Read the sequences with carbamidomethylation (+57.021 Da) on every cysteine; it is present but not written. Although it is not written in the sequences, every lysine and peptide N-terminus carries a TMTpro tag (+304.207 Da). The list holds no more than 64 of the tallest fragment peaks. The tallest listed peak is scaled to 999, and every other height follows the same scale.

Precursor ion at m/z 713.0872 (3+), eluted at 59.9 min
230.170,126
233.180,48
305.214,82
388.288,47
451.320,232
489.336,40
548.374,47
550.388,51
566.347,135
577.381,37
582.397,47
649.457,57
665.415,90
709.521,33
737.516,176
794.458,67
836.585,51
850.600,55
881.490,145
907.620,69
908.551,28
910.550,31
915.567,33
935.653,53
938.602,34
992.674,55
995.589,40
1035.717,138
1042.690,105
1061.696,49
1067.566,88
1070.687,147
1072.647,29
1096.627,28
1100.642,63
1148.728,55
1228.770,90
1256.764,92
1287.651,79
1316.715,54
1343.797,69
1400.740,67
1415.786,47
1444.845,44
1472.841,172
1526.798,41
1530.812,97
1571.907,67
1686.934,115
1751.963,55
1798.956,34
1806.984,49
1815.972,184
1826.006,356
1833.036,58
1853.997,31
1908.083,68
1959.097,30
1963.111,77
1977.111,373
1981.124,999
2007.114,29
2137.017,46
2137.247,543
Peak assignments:
prec 2137.247
y1 451.320
b1 737.516
b7 1472.841
b4 1070.687
y5 881.490
y2 566.347
b9 1686.934
a4 1042.690
b5 1256.764
y3 665.415
a5 1228.770
y6 1067.566
cleaved tag 305.214
y8 1287.651
b3 907.620
b6 1343.797
y9 1400.740
b8 1571.907
y4 794.458
b2 850.600
a7 1444.845
a1 709.521
Rank 1: KIGYWSEVDK
Reliability: 99%
PTMs: only the fixed ones | Molecular formula: C81[13C]21H160N16[15N]6O26 | Error: -0.1 ppm | Explained intensity: 42% | Source protein: Glutamate receptor 2 (Gria2, P19491) | Position in protein: 385-394 | Observed mass: 2136.240 Da | Residues the ladder does not order: none

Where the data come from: Taxonomy: Rattus norvegicus. Sample conditions: material: hippocampus; time: young adult (8 weeks old at start); tmt mix: ethanol gavage and water gavage rats; fraction: 14. The proteins were cleaved with trypsin. Acquisition was done on Q Exactive HF.